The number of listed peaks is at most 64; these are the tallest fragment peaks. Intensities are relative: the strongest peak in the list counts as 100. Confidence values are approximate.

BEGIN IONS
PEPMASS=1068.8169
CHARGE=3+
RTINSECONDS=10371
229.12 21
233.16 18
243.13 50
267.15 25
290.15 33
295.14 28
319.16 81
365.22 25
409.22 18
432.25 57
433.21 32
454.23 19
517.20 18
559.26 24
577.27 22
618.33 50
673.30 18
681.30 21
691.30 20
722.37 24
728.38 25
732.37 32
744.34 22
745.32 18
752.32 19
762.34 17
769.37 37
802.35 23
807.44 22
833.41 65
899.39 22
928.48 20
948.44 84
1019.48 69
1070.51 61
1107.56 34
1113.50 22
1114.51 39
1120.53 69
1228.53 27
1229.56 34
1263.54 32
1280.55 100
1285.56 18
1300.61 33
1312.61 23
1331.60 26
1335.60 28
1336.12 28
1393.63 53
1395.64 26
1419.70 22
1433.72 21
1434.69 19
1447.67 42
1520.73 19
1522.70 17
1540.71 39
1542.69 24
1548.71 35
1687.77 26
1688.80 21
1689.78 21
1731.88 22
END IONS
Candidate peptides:
1) GTLSM(ox)ANAGPNTNGSQFFIC(cam)TADTNWLDGK 0.99
Modified residues: oxidation on M5 and carbamidomethylation on C20
Monoisotopic mass: 3203.4288 Da
Mass error: +0.0 ppm
Share of listed intensity explained: 54%
Bond coverage: 15 of 29
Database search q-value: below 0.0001
Precursor neutral mass: 3203.429 Da
Explained peaks: 319.16 is y3+ +DGK; 432.25 is y4+ +L; 618.33 is y5+ +W; 732.37 is y6+ +N; 833.41 is y7+ +T; 948.44 is y8+ +D; 1019.48 is y9+ +A; 1120.53 is y10+ +T; 1280.55 is y11+ +C(cam); 1393.63 is y12+ +I; 1540.71 is y13+ +F; 1687.77 is y14+ +F; 577.27 is b6+; 691.30 is b7+ +N; 762.34 is b8+ +A; 1263.54 is y11-NH3+; 1522.70 is y13-H2O+; 559.26 is b6-H2O+; 673.30 is b7-H2O+; 744.34 is b8-H2O+; 745.32 is b8-NH3+; 802.35 is b9-NH3+; 899.39 is b10-NH3+; 1113.50 is b12-H2O+; 1228.53 is b13-NH3+; 1285.56 is b14-NH3+; 229.12 is int. LD; 267.15 is int. FF-CO; 295.14 is int. FF; 517.20 is int. DTNW

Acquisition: The sample comes from Danio rerio. Proteomics of whole brain homogenates from zebrafish larvae carrying the gabra1 sa43718 nonsense allele compared with wildtype siblings. Pools of nine brains per genotype with two biological replicates were analysed to find proteins with abnormal expression after loss of gabra1 function. TCA precipitation, PreOmics iST tryptic digestion, C18 nanoLC (180 min gradient), Q Exactive Plus DDA top10 positive mode, label-free spectral counts. Conditions of this sample: material: whole brain homogenate. enzyme=trypsin.